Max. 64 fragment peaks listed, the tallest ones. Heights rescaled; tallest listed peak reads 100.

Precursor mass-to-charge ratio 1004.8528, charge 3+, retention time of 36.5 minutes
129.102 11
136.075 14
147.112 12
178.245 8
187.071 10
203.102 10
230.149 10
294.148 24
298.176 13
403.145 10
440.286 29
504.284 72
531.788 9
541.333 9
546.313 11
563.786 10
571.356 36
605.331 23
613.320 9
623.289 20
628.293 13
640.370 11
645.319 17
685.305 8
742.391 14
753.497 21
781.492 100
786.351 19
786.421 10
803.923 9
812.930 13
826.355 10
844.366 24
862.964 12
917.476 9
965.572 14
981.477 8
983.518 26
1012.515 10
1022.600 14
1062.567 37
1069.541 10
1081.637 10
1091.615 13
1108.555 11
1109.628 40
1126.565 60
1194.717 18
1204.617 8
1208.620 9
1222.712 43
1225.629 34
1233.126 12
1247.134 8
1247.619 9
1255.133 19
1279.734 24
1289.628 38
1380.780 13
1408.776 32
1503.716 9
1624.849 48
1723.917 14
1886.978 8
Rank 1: TTIVRPIPSGSLGETDVYGAQQHTPLM(ox)K [high]
Chemical formula: C131H214N36O43S; Theoretical neutral mass: 3011.5386 Da; Mass error: -0.7 ppm; Matched intensity: 85%; Order not shown by the fragments: I3-R5, P6-I7, P8-S9, A20-Q22, P25-L26
Assignments: b_7 781.492, y_4 504.284, y_10 1126.565, b_16 1624.849, b_12 1222.712, b_11 1109.628, y_11 1289.628, y_10-CH4SO 1062.567, b_5 571.356, y_11-CH4SO 1225.629, b_14 1408.776, y_4-CH4SO 440.286, precursor-CH4SO+++ 983.518, b_13 1279.734, y_2 294.148, y_5 605.331, a_7 753.497, b_24++ 1255.133, a_12 1194.717, y_11++ 645.319, b_17 1723.917, y_6 742.391, b_9 965.572, Imm-Y 136.075, b_10 1022.600, a_14 1380.780, b_3-H2O 298.176, b_11-H2O 1091.615, b_16++ 812.930, y_1 147.112, y_1-H2O 129.102, b_11-H2O++ 546.313, b_13++ 640.370, y_10-H2O 1108.555, b_2 203.102, y_9 1069.541, y_2-CH4SO 230.149, int GE 187.071, int GETD 403.145, a_11 1081.637, y_10++ 563.786, y_10-CH4SO++ 531.788, y_11-CH4SO++ 613.320, y_5-CH4SO 541.333, b_16-H2O++ 803.923, y_13 1503.716, b_23++ 1204.617, y_8-NH3 981.477, b_18 1886.978

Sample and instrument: The sample was obtained from Prevotella intermedia ATCC 25611 = DSM 20706. The sample: strain: ATCC 25611. Proteolytic enzyme: trypsin. What were the spectra measured on? Orbitrap Fusion Lumos.